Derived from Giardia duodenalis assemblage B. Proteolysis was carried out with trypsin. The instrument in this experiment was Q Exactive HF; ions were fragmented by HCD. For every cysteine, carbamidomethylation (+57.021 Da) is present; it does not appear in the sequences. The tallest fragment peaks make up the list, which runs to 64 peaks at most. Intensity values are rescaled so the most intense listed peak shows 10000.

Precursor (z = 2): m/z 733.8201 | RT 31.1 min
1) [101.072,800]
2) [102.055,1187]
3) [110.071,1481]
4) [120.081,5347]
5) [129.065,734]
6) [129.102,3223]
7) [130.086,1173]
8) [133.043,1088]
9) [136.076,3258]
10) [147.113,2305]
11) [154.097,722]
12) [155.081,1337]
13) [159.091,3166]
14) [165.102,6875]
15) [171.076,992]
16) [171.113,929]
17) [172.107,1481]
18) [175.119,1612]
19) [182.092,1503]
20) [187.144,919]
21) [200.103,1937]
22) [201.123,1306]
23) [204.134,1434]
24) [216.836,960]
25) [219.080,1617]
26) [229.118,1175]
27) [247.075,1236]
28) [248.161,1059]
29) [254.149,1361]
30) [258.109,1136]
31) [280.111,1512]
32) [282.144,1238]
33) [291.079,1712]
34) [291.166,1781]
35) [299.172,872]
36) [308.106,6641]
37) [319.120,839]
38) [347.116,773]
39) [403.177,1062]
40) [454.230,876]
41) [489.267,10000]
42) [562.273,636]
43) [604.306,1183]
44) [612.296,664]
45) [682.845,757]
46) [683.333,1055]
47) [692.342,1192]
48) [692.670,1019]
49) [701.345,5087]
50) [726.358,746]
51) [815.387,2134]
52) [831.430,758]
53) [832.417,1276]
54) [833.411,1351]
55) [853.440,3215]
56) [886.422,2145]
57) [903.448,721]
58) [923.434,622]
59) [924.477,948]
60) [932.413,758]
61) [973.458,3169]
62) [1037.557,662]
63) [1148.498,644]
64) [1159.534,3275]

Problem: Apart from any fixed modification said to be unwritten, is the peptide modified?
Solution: None to report.

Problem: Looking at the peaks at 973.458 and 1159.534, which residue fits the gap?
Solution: The residue matching the gap of 186.076 is tryptophan (W), residue mass 186.079.

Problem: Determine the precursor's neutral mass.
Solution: Multiplying (m/z − 1.00728) by 2 gives a neutral mass of 1465.626 Da.

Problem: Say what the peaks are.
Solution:
- y1+, 147.113
- y5+, 489.267
- y7+, 701.345
- y8+, 815.387
- y9+, 886.422
- y10+, 973.458
- y11+, 1159.534
- b2+, 308.106
- y1-H2O+, 129.102
- y1-NH3+, 130.086
- y2-NH3+, 201.123
- y7-H2O+, 683.333
- a2+, 280.111
- int(CW-CO), 319.120
- int(CW), 347.116
- immonium F, 120.081
- immonium C(cam), 133.043
- immonium W, 159.091

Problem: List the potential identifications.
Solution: FCWSANPDPSSAK
Certainty: 99%
Other candidates: -

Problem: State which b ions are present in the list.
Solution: b2.